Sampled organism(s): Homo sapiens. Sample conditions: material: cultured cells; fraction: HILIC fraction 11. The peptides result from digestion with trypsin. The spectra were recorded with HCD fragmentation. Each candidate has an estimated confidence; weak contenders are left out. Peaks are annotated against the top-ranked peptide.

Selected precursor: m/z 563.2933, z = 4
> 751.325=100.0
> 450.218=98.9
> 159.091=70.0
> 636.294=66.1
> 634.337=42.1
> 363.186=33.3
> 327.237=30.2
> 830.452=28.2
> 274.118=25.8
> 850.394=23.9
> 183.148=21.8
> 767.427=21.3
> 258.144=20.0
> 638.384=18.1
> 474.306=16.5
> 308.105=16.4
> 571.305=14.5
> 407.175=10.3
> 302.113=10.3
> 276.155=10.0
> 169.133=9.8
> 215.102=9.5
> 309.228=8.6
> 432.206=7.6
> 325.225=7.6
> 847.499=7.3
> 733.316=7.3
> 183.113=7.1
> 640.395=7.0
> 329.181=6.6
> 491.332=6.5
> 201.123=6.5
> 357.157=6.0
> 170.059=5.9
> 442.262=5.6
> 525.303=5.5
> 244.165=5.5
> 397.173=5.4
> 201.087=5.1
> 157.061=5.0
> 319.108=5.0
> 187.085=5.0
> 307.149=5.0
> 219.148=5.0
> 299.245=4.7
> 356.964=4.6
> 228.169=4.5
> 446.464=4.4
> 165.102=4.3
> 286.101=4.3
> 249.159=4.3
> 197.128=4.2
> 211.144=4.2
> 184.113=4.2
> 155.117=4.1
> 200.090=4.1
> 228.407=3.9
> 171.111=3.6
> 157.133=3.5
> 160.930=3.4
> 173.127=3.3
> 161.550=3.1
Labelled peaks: 155.12 = b3-H2O++, 159.09 = immonium W, 169.13 = internal PV-CO, 197.13 = internal PV, 201.09 = internal EA, 211.14 = b2-NH3, 215.10 = internal VD, 228.17 = b2, 258.14 = y2-H2O, 274.12 = internal WS, 276.16 = y2, 299.25 = a3, 302.11 = internal DW, 308.11 = internal FC(cam), 309.23 = b3-H2O, 325.23 = internal PVK, 327.24 = b3, 329.18 = internal KEA, 357.16 = internal C(cam)PV, 363.19 = y3, 407.18 = internal VFC(cam), 432.21 = y4-H2O, 442.26 = internal KEAL, 450.22 = y4, 474.31 = b4, 525.30 = internal PVKEA, 571.31 = b10-NH3++, 634.34 = b5, 636.29 = y5, 638.38 = internal PVKEAL, 733.32 = y6-H2O, 751.33 = y6, 830.45 = b7, 850.39 = y7
Putative peptide: KVVFC(cam)PVKEALEVDWSSEK (prob. 99%)
Elemental formula: C102H160N24O31S
Intensity explained: 81%
Cleavages seen: 11 of 18
Measured neutral mass: 2249.144 Da
Residues the ladder does not order: K1-V2, P6-V7, K8-E12, E18-K19